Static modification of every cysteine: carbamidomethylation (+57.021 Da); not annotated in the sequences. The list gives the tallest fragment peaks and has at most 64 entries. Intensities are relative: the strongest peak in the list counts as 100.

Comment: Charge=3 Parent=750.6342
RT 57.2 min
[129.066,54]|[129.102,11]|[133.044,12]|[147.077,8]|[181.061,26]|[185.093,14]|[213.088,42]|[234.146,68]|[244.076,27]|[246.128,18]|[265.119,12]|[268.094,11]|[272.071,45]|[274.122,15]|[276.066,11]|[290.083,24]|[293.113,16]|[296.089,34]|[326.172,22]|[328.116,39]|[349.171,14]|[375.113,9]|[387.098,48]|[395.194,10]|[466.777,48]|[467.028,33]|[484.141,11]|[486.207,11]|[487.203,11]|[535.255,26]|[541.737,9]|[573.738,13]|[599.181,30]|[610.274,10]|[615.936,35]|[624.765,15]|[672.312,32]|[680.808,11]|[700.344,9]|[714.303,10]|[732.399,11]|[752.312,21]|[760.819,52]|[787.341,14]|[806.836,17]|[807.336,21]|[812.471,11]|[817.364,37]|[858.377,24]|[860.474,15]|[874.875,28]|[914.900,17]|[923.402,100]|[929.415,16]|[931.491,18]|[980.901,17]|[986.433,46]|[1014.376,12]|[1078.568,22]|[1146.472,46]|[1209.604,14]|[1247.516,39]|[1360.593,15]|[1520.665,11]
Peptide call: ECDPDLCLTCGAADHWDSK, probability 99%
Mods: only the fixed ones | Formula: C91H136N26O35S3 | Matched intensity: 68% | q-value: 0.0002 | Taxon: Homo sapiens
Explained peaks: 234.146 = y2, 349.171 = y3, 535.255 = y4, 672.312 = y5, 787.341 = y6, 858.377 = y7, 929.415 = y8, 986.433 = y9, 1146.472 = y10, 573.738 = y10^2, 1247.516 = y11, 1360.593 = y12, 680.808 = y12^2, 760.819 = y13^2, 817.364 = y14^2, 874.875 = y15^2, 923.402 = y16^2, 615.936 = y16^3, 290.083 = b2, 129.102 = y1-H2O, 752.312 = y13-NH3^2, 272.071 = b2-H2O, 387.098 = b3-H2O, 599.181 = b5-H2O, 129.066 = int(GA), 185.093 = int(DP-CO), 213.088 = int(DP), 246.128 = int(LC-CO), 274.122 = int(LC), 276.066 = int(CD), 326.172 = int(PDL), 328.116 = int(DPD), 486.207 = int(PDLC), 133.044 = Imm-C(cam)

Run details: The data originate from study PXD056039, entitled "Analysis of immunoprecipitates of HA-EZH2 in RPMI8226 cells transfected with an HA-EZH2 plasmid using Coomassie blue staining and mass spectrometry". The sample was sourced from Homo sapiens. Sample details: strain: RPMI8226; material: myeloma cell line immunoprecipitate; genotype: transfected with HA-EZH2 plasmid; treatment: anti-HA immunoprecipitation (bait HA-EZH2); extract: anti-HA immunoprecipitate, SDS-PAGE gel band, trypsin digest. Digested with trypsin. The measurements used LTQ Orbitrap as the mass spectrometer and HCD for fragmentation.